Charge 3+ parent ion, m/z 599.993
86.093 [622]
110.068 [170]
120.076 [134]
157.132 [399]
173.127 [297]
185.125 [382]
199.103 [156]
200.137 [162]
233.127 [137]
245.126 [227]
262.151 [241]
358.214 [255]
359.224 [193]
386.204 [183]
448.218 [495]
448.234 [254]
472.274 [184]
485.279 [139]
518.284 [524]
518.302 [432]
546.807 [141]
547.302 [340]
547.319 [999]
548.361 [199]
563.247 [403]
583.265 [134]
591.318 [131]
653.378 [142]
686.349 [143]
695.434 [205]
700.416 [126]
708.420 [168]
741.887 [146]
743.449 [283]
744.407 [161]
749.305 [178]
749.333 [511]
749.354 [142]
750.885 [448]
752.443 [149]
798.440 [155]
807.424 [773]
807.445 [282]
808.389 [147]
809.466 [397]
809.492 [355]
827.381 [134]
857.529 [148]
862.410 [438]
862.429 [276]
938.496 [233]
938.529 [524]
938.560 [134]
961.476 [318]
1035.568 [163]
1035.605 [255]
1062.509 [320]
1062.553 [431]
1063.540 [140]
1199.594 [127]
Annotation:
y2 +SR: 262.151
y4 +GE: 448.218
y5 +D: 563.247
y6 +W: 749.333
y7 +L: 862.410
y8 +V: 961.476
y9 +T: 1062.509
y10 +H: 1199.594
y13^2 +STL: 750.885
y14^2 +L: 807.424
b2 +AL: 185.125
y2-NH3: 245.126
y13-H2O^2: 741.887
a2: 157.132
Suggested sequence: ALLSTLHTVLWDGESR (prob. 99%)
PTMs: none
Elemental formula: C80H128N22O25
Bond coverage: 10 of 15
Source protein: Cyclin-G-associated kinase (GAK, O14976)
Protein's organism: Homo sapiens
Order not fixed by the main ion series: A1-L2, S4-L6, G13-E14, S15-R16

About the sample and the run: This one is from Homo sapiens. Sample details: strain: 414C2 induced pluripotent stem cell line; material: cells. Protease: trypsin. Data were collected on TripleTOF 5600.